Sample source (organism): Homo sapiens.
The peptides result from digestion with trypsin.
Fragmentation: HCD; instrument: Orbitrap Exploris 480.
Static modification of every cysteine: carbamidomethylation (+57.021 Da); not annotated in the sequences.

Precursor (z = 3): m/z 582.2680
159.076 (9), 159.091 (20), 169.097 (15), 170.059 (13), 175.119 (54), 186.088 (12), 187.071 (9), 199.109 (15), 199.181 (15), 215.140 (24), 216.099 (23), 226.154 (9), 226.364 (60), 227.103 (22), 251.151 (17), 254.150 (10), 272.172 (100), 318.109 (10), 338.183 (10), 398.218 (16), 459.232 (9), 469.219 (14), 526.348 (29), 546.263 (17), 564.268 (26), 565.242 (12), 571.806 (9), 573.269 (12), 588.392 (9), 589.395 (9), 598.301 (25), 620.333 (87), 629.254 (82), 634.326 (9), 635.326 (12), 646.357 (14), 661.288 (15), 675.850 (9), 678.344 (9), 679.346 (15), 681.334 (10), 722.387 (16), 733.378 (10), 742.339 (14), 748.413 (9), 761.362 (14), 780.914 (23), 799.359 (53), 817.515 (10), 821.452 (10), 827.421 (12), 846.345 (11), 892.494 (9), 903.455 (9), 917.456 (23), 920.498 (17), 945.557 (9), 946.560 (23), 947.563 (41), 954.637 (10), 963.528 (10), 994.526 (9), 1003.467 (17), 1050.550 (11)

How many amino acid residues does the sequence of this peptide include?
Residues: 14.

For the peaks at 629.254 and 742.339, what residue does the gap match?
Gap 113.085: leucine or isoleucine (L/I), residue mass 113.084.

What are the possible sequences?
IHFAEYGQGICMYR [confident, 99%]

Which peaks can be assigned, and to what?
175.119  y1+
251.151  b2+
338.183  y2+
398.218  b3+
469.219  y3+
598.301  b5+
629.254  y4+
742.339  y5+
761.362  b6+
799.359  y6+
1003.467  b9+

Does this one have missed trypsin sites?
Zero.

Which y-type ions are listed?
y1, y2, y3, y4, y5 and y6.

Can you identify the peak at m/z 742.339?
For m/z 742.339, the assignment is y5+: the last 5 residues (ICMYR), charge 1+.

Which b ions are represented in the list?
b2, b3, b5, b6 and b9.